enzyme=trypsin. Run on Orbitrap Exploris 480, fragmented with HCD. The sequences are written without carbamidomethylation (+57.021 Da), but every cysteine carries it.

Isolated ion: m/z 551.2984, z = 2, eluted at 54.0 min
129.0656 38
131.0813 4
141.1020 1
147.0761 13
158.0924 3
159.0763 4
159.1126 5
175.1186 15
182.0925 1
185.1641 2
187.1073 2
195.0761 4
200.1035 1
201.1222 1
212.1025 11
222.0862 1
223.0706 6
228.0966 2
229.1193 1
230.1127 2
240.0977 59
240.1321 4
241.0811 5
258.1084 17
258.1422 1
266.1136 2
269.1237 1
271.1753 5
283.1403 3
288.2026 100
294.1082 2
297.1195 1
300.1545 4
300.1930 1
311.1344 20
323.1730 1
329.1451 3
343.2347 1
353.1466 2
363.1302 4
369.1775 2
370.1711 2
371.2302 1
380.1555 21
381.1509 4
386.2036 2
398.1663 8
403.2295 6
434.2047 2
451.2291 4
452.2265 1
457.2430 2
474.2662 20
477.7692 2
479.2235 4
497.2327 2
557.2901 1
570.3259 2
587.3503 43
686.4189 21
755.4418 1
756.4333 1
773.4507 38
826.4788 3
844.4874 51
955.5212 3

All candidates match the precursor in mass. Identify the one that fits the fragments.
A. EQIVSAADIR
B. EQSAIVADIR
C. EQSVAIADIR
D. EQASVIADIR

Answer: D
Per candidate, the matched b and y ions number 7 for A, 7 for B, 7 for C and 10 for D.

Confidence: firm, 99%
Annotated peaks:
  131.08 int(AS-CO)
  158.09 y1-NH3
  159.08 int(AS)
  159.11 int(SV-CO)
  175.12 y1
  187.11 int(SV)
  200.10 int(QA)
  201.12 int(DI-CO)
  229.12 int(DI)
  230.11 a2
  240.10 b2-H2O
  240.13 int(ASV-H2O)
  241.08 b2-NH3
  258.11 b2
  258.14 int(ASV)
  271.18 y2-NH3
  288.20 y2
  300.15 int(IAD)
  300.19 int(SVI)
  311.13 b3-H2O
  329.15 b3
  371.23 int(ASVI)
  386.20 y3-NH3
  398.17 b4-H2O
  403.23 y3
  457.24 y4-NH3
  474.27 y4
  477.77 y9-H2O(2+)
  497.23 b5-H2O
  570.33 y5-NH3
  587.35 y5
  686.42 y6
  755.44 y7-H2O
  773.45 y7
  826.48 y8-H2O
  844.49 y8
  955.52 y9-NH3